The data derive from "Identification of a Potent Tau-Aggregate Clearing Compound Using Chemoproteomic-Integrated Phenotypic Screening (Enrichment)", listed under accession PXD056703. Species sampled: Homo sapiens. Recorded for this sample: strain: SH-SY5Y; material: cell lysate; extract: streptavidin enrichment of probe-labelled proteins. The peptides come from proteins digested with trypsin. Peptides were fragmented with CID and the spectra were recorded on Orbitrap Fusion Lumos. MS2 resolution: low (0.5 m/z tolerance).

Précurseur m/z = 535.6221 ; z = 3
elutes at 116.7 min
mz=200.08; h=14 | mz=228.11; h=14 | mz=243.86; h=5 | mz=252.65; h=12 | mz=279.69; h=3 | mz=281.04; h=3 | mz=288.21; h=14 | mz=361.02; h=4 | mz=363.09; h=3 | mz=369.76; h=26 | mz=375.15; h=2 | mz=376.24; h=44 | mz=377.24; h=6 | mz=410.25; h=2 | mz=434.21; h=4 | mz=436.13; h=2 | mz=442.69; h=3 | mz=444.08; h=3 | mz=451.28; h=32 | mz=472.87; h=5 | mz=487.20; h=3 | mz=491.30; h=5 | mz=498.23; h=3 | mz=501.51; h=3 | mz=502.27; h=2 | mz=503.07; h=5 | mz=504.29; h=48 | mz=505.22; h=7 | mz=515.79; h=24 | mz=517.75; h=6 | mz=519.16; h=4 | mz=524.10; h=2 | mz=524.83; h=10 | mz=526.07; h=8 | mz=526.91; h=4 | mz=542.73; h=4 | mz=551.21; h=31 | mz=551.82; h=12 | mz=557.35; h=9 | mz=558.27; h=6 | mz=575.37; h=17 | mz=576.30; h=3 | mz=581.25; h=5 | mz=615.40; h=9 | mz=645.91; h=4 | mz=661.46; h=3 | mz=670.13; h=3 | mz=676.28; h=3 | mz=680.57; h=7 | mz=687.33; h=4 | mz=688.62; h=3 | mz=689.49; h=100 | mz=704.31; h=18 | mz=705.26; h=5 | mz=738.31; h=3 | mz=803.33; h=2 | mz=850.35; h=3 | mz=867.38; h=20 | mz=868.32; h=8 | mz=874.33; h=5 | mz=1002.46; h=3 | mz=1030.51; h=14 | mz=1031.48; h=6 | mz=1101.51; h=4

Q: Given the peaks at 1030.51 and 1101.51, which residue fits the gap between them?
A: The gap is 71.00, which matches alanine (A), residue mass 71.04.

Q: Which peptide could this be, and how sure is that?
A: NISELFYYAQK(tmt) (very strong)

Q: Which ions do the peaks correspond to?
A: a2 = 200.08; b2 = 228.11; y2(2+) = 252.65; y3(2+) = 288.21; y4(2+) = 369.76; y1 = 376.24; y1 13C = 377.24; b7(2+) = 434.21; b4 = 444.08; y5(2+) = 451.28; y2 = 504.29; y2 13C = 505.22; b8(2+) = 515.79; y6(2+) = 524.83; b9(2+) = 551.21; b5 or y3-18 = 557.35; y3 = 575.37; y3 13C = 576.30; y7(2+) = 581.25; b10(2+) = 615.40; y8(2+) = 645.91; b6-17 = 687.33; y9(2+) = 689.49; b6 = 704.31; b6 13C = 705.26; y4 = 738.31; b7-17 = 850.35; b7 = 867.38; b7 13C = 868.32; b8 = 1030.51; b9 = 1101.51

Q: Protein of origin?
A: Mitochondrial Rho GTPase 1 (RHOT1, Q8IXI2), residues 154 to 164; the same sequence is also encoded elsewhere (other genes: 1).

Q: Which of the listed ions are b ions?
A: b2, b4, b6, b7, b8, b9 and b10.

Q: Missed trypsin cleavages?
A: No missed cleavages.

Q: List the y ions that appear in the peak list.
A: y1, y2, y3, y4, y5, y6, y7, y8 and y9.